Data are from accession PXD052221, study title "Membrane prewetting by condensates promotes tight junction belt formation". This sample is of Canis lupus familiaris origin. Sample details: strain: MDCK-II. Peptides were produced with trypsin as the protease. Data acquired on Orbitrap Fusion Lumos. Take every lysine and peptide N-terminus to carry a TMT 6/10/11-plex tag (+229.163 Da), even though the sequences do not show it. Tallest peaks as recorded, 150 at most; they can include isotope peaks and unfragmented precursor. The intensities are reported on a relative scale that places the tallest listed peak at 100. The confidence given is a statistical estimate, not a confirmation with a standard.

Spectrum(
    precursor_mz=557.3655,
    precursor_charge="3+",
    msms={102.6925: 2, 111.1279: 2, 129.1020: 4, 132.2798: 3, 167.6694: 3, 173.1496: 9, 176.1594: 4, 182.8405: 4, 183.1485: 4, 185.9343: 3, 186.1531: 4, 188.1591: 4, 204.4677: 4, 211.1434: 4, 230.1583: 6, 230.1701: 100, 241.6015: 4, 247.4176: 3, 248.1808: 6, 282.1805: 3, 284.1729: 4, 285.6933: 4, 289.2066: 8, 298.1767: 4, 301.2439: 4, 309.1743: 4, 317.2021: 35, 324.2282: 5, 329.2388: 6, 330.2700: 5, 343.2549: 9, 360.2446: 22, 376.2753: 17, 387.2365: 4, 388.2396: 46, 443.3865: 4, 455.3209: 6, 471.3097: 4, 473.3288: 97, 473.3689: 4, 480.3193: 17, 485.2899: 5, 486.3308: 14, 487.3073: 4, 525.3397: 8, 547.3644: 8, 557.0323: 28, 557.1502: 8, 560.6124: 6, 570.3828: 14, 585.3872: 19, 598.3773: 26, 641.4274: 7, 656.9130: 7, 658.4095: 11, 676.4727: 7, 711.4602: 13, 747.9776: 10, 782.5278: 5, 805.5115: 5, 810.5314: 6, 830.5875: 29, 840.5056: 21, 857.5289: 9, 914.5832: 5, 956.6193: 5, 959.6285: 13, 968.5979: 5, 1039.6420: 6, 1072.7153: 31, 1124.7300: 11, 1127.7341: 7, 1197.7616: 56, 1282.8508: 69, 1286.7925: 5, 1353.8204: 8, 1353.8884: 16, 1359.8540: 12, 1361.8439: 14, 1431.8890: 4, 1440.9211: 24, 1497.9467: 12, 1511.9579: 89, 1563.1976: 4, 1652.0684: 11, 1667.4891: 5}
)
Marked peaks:
376.2753 y1+
473.3288 y2+
830.5875 y3+
959.6285 y4+
480.3193 y4++
1072.7153 y5+
1282.8508 y7+
1353.8884 y8+
317.2021 b1+
388.2396 b2+
485.2899 b3+
598.3773 b4+
711.4602 b5+
840.5056 b6+
1197.7616 b7+
455.3209 y2-H2O+
471.3097 y4-H2O++
289.2066 a1+
360.2446 a2+
570.3828 a4+
183.1485 int. PI-CO
211.1434 int. PI
282.1805 int. API
324.2282 int. PIL
487.3073 int. EK
810.5314 int. PILEK
230.1701 cleaved tag
Proposed peptides:
* SAPILEKPK (confidence 99%)
Theoretical neutral mass: 1669.0747 Da
Intensity explained: 58%
Cleavages seen: 8 of 8
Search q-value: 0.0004
Observed mass: 1669.075 Da